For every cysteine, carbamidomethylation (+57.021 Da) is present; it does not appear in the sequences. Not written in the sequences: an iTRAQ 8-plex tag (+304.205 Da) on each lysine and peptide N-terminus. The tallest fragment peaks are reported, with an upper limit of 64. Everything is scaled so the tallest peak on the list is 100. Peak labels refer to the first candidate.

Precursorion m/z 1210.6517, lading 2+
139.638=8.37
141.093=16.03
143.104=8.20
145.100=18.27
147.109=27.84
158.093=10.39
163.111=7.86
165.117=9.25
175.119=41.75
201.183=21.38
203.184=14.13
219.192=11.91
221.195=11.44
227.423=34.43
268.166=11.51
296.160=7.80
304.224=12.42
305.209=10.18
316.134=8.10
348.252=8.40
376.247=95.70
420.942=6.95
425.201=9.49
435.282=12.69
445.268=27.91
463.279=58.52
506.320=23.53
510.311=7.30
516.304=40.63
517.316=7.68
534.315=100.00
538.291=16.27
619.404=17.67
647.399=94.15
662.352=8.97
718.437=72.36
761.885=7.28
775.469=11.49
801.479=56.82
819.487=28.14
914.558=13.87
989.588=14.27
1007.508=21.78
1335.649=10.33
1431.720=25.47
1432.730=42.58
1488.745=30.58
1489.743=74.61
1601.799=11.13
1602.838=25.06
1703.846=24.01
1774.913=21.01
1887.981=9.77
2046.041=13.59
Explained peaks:
- b3, 534.315
- b1, 376.247
- b4, 647.399
- b5, 718.437
- b2, 463.279
- b6-H2O, 801.479
- y13 13C, 1432.730
- y1, 175.119
- b3-H2O, 516.304
- y14, 1488.745
- b6, 819.487
- b2-H2O, 445.268
- y13, 1431.720
- a3, 506.320
- y9, 1007.508
- a4, 619.404
- b8, 989.588
- b7-H2O, 914.558
- a2, 435.282
- int IGP, 268.166
- y15, 1601.799
- y1-NH3, 158.093
- intact tag, 305.209
- int PPTE, 425.201
- y6, 662.352
- a1, 348.252
- int PPT, 296.160
Match: ASALATIGPPTELMTSEVTAR (firm, 99%)
Elemental formula: C97[13C]7H178N27[15N]O35S
Precursor error: -1.9 ppm
Order not shown by the fragments: P9-E12, L13-T15, S16-A20

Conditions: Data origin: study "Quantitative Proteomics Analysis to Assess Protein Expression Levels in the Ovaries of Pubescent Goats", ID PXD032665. This sample is of Capra hircus origin. Conditions of this sample: strain: Anhui white goat; material: ovary; itraq mix: prepubertal and pubertal ovaries. enzyme=trypsin. Mass spectrometer: Q Exactive HF.